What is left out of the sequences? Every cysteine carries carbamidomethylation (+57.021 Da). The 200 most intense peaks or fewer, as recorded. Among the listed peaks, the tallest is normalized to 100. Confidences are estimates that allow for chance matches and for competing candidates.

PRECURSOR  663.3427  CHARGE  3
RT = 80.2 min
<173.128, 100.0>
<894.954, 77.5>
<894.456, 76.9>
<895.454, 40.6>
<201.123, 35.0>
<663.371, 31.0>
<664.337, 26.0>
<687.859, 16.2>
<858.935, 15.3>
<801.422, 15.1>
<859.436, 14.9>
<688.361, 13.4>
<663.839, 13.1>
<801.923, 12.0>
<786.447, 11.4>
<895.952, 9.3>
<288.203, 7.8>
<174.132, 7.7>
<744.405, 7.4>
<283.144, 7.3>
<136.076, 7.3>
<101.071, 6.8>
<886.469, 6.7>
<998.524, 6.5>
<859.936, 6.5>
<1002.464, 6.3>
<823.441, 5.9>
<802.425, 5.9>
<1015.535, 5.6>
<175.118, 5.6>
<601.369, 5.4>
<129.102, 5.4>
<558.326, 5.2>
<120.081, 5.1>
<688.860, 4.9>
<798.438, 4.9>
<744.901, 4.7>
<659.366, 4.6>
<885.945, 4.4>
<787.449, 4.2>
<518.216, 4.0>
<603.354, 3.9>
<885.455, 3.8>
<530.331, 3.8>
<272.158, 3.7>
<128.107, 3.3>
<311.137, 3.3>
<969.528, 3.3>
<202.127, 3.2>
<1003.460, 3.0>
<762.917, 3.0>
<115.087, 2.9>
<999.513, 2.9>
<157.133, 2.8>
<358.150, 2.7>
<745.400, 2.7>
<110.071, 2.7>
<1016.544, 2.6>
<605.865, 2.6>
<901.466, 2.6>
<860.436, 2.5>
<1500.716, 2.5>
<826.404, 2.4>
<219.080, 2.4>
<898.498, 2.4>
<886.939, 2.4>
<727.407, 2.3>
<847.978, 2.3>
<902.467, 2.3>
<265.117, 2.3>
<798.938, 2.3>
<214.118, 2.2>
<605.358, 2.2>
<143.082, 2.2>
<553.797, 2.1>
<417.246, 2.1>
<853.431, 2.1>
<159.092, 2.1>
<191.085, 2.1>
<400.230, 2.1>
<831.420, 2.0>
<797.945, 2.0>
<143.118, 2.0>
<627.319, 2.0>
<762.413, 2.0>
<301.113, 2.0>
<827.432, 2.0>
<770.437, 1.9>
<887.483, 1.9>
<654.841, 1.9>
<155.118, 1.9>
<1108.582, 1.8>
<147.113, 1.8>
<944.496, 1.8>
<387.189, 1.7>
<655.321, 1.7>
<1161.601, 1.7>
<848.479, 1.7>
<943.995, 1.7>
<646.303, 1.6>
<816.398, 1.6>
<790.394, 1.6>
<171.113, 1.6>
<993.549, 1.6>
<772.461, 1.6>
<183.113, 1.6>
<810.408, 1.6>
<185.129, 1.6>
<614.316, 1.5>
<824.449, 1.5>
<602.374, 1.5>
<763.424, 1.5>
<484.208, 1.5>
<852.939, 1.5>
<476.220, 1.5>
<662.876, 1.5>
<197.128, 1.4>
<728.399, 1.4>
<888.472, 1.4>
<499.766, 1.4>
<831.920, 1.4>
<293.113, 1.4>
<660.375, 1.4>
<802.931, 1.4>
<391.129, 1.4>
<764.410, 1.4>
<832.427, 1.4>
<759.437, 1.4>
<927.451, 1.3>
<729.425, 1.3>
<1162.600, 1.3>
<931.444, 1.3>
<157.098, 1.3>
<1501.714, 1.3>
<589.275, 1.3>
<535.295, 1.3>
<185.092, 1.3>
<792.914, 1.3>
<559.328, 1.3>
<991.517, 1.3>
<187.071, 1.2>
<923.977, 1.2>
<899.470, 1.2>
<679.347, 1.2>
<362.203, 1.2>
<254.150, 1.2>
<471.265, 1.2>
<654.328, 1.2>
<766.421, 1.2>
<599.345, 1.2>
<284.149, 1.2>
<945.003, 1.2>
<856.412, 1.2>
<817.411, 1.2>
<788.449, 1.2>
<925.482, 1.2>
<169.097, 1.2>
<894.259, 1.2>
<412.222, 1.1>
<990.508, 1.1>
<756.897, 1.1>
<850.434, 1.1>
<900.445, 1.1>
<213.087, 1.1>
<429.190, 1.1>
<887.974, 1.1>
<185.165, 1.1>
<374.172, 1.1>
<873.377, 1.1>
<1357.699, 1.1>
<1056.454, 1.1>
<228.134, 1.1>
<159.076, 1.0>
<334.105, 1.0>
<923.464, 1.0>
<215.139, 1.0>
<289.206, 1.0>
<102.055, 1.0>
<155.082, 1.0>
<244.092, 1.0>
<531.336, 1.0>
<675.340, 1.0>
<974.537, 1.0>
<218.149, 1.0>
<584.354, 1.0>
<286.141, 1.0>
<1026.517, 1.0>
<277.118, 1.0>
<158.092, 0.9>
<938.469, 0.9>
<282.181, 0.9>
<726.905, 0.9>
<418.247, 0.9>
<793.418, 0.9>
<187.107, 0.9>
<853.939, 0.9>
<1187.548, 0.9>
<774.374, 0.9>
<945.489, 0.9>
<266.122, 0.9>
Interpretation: TVADNLGRYPDGQAIELR
Reliability: 99%
Modified residues: none
Monoisotopic mass: 1987.0123 Da
Precursor mass error: -3.0 ppm
Backbone bonds with an ion: 16 of 17
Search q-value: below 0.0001
Precursor neutral mass: 1987.006 Da
Stretches of unproven order: G7-R8
Annotation:
101.07 Imm-Q
102.06 Imm-E
136.08 Imm-Y
143.12 int(VA-CO)
157.13 int(AI-CO)
158.09 y1-NH3
159.08 int(AD-CO)
171.11 int(VA)
173.13 a2
174.13 a2 13C
175.12 y1
183.11 b2-H2O
185.09 int(PD-CO)
185.13 int(AI)
187.07 int(AD)
201.12 b2
202.13 b2 13C
213.09 int(PD)
228.13 int(NL)
254.15 b3-H2O
272.16 b3
286.14 int(VAD)
288.20 y2
289.21 y2 13C
301.11 int(ADN)
387.19 b4
417.25 y3
418.25 y3 13C
484.21 b5-NH3
499.77 y9^2
530.33 y4
531.34 y4 13C
601.37 y5
602.37 y5 13C
614.32 b6
679.35 y12-NH3^2
687.86 y12^2
688.36 y12^2 13C
688.86 y12^2 13C2
729.43 y6
744.41 y13^2
744.90 y13^2 13C
745.40 y13^2 13C2
786.45 y7
787.45 y7 13C
788.45 y7 13C2
792.91 y14-NH3^2
793.42 y14-NH3^2 13C
801.42 y14^2
801.92 y14^2 13C
802.43 y14^2 13C2
802.93 y14^2 13C3
810.41 b8-NH3
827.43 b8
850.43 y15-NH3^2
858.94 y15^2
859.44 y15^2 13C
859.94 y15^2 13C2
860.44 y15^2 13C3
885.46 y16-H2O^2
885.95 y16-NH3^2
894.46 y16^2
894.95 y16^2 13C
895.45 y16^2 13C2
895.95 y16^2 13C3
901.47 y8
902.47 y8 13C
944.00 y17^2
944.50 y17^2 13C
945.00 y17^2 13C2
990.51 b9
991.52 b9 13C
998.52 y9
1161.60 y10
1162.60 y10 13C
1357.70 y12-NH3
Probable co-eluting peptide: YFENLTPVTGGK/2 at m/z 663.34, with y1 147.11, b2 311.14, y4 362.20, y6 558.33, y8 772.46, y10 1015.54

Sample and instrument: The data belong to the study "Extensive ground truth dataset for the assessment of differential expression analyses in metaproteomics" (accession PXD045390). Digested with trypsin. Fragmentation was carried out by HCD, with Orbitrap Exploris 480 as the instrument.